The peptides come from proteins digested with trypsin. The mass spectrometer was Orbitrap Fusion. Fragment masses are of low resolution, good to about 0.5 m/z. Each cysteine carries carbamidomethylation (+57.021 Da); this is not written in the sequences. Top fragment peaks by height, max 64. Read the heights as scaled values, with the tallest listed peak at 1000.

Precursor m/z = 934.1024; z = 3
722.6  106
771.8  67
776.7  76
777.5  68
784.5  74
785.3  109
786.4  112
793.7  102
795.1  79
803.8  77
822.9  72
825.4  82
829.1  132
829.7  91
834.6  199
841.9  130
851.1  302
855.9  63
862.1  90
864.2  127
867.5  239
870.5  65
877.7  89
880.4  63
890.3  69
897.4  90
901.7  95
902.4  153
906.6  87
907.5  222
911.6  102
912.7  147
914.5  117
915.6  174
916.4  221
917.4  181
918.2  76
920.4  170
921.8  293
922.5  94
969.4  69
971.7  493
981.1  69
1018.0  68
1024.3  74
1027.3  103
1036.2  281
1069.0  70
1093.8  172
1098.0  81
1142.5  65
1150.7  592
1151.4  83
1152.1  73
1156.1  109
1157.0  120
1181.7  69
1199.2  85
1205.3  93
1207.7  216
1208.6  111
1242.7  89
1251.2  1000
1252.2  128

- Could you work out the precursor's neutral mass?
  Applying (m/z − 1.00728) × 3 yields 2799.285 Da.

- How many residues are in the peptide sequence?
  25 residues long.

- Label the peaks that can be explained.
  y22++ = 1251.2, y20++ = 1150.7, y17++ = 971.7, y14++ = 851.1, y18++ = 1036.2, y15++ = 907.5, b9 = 916.4, y21++ = 1207.7, y19++ = 1093.8, b16++ = 829.1, y13++ = 786.4, y12++ = 722.6, b15++ = 793.7, b15-H2O++ = 784.5, b10-H2O = 969.4, y7-H2O = 880.4

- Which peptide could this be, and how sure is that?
  1. EAVSNNDEGALEQLDAVFHDLEEQK, probability 99%

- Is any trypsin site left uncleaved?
  No, none.